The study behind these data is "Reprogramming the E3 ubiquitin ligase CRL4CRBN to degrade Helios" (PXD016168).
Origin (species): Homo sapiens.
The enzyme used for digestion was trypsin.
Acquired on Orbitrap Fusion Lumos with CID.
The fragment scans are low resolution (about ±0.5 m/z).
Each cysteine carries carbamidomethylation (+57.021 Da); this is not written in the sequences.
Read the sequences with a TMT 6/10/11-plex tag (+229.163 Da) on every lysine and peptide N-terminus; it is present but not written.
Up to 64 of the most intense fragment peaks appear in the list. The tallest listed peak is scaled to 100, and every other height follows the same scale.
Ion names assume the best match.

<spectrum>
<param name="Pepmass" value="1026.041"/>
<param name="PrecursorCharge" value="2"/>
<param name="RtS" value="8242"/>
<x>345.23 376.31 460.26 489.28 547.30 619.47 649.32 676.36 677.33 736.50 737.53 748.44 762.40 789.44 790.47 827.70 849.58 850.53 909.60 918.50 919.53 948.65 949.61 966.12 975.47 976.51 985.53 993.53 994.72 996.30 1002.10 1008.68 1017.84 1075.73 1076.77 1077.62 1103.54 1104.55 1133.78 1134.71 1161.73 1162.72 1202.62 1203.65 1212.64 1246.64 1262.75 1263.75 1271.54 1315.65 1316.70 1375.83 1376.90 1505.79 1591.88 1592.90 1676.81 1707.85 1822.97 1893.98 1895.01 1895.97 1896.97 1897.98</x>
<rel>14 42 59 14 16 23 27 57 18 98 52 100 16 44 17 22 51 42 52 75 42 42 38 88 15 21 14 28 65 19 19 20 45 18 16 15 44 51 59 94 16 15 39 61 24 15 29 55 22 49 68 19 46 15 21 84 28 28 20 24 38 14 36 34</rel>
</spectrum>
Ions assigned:
- y1+ +K, 376.31
- y2+ +L, 489.28
- y3+ +C, 649.32
- y4+ +S, 736.50
- y5+ +I, 849.58
- y6+ +V, 948.65
- y8+ +GQ, 1133.78
- y9+ +E, 1262.75
- y10+ +L, 1375.83
- y12+ +SE, 1591.88
- b1+ +D, 345.23
- b2+ +D, 460.26
- b3+ +S, 547.30
- b4+ +E, 676.36
- b5+ +L, 789.44
- b6+ +E, 918.50
- b7+ +G, 975.47
- b8+ +Q, 1103.54
- b9+ +V, 1202.62
- b10+ +I, 1315.65
- b4+ iso1, 677.33
- y4+ iso1, 737.53
- b5+ iso1, 790.47
- b6+ iso1, 919.53
Candidate peptides:
1. DDSELEGQVISCLK | near certain
Mods: only the fixed ones
Elemental formula: C81[13C]8H149N19[15N]2O31S
Monoisotopic mass: 2050.0658 Da
Backbone bonds with an ion: 13 of 13
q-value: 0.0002